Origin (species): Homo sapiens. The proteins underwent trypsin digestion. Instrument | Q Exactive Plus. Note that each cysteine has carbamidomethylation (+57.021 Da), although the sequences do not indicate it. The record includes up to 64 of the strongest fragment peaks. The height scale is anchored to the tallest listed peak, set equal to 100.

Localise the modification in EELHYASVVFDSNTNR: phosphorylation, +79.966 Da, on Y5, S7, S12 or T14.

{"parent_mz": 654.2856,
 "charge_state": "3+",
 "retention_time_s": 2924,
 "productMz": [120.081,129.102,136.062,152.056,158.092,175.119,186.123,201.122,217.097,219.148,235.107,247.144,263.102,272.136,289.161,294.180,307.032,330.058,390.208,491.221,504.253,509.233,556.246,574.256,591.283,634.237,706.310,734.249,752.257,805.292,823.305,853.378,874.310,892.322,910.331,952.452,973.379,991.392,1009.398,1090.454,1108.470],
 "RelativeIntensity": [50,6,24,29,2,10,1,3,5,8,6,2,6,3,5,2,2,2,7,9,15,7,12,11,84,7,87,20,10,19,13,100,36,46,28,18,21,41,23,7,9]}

The position is Y5, as in EELHY[Phospho]ASVVFDSNTNR. Ion evidence (b5 at 752.257 and b6 at 823.305) fits Y5, not S7. For y5 at 591.283, y6 at 706.310 and y7 at 853.378, Y5 gives a match and placement on S12 gives none. The assignment to Y5 agrees with y5 at 591.283, y6 at 706.310 and y7 at 853.378, while the assignment to T14 does not.

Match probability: 0.99
Marked peaks:
ion	m/z
y1	175.119
y2	289.161
y3	390.208
y4	504.253
y5	591.283
y6	706.310
y7	853.378
y8	952.452
b4	509.233
b5	752.257
b6	823.305
b7	910.331
b8	1009.398
b9	1108.470
y1-NH3	158.092
y2-NH3	272.136
y5-NH3	574.256
b4-H2O	491.221
b5-H2O	734.249
b6-H2O	805.292
b7-H2O	892.322
b8-H2O	991.392
b9-H2O	1090.454
internal VF-CO	219.148
internal FD-CO	235.107
internal VF	247.144
internal FD	263.102
F immonium	120.081